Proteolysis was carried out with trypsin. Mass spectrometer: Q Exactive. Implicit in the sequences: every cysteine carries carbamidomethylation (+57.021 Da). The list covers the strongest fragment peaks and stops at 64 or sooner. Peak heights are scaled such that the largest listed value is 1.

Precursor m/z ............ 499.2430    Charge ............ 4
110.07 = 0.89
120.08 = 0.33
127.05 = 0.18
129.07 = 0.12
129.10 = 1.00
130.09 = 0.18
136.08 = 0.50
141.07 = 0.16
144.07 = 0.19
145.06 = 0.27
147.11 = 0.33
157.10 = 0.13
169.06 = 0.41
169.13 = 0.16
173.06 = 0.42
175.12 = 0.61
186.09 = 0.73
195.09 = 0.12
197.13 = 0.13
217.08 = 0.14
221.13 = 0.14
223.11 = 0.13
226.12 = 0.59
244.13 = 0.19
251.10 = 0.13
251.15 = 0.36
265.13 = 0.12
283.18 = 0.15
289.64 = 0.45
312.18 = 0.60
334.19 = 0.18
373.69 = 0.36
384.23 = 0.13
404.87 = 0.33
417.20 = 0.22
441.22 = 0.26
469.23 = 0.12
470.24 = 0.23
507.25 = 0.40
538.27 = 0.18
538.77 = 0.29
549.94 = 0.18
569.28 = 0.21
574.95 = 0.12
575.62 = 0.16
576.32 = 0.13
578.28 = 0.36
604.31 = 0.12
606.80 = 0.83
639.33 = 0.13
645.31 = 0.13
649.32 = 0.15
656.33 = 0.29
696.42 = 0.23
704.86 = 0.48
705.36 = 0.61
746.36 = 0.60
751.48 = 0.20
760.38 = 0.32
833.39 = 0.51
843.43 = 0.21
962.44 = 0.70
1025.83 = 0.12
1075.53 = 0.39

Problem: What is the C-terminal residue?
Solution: It is arginine (R).

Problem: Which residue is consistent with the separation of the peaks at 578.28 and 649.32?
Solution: That is a gap of 71.04, so it matches alanine (A) (residue mass 71.04).

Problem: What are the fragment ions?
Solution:
  175.12 y1
  312.18 y2
  441.22 y3
  578.28 y4
  289.64 y4 2+
  649.32 y5
  746.36 y6
  373.69 y6 2+
  833.39 y7
  417.20 y7 2+
  962.44 y8
  1075.53 y9
  538.27 y9 2+
  606.80 y10 2+
  404.87 y10 3+
  656.33 y11 2+
  704.86 y12 2+
  470.24 y12 3+
  574.95 y15 3+
  173.06 b2
  760.38 y13-H2O 2+
  145.06 a2
  244.13 a3
  129.10 internal GV-CO
  157.10 internal GV
  169.13 internal PV-CO
  186.09 internal GQ
  197.13 internal PV
  217.08 internal ES
  251.15 internal HL
  334.19 internal PVH
  576.32 internal PVHLE
  110.07 immonium H
  705.36 y12 2+ 13C

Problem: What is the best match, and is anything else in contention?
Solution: {"DGVGQEPVHLESPAHEHR": "confident, 99%"}

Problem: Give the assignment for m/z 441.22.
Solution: m/z 441.22 represents y3, namely the last 3 residues (EHR), charge 1+.